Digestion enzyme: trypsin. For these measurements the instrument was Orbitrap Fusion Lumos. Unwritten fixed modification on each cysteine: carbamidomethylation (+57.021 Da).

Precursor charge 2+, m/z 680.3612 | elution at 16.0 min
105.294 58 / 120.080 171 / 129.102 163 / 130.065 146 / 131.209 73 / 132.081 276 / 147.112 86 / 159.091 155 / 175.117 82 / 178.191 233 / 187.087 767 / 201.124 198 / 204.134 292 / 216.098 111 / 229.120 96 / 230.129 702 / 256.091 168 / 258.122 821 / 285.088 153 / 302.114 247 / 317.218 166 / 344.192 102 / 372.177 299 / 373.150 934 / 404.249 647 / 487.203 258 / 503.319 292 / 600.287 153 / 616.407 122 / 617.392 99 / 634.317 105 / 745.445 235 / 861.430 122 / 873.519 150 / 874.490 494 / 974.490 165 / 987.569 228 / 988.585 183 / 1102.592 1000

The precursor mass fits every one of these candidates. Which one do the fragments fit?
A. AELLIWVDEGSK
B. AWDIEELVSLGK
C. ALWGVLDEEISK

B, i.e. AWDIEELVSLGK. The counts of b and y ions that match are 1 for A, 12 for B and 1 for C.

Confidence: 0.99
Peak identities:
y1	147.112
y2	204.134
y3	317.218
y4	404.249
y5	503.319
y6	616.407
y7	745.445
y8	874.490
y9	987.569
y10	1102.592
b2	258.122
b3	373.150
y1-H2O	129.102
a2	230.129
internal SL	201.124
internal DI	229.120
internal WD	302.114
internal IEE	372.177
internal DIEE	487.203
immonium W	159.091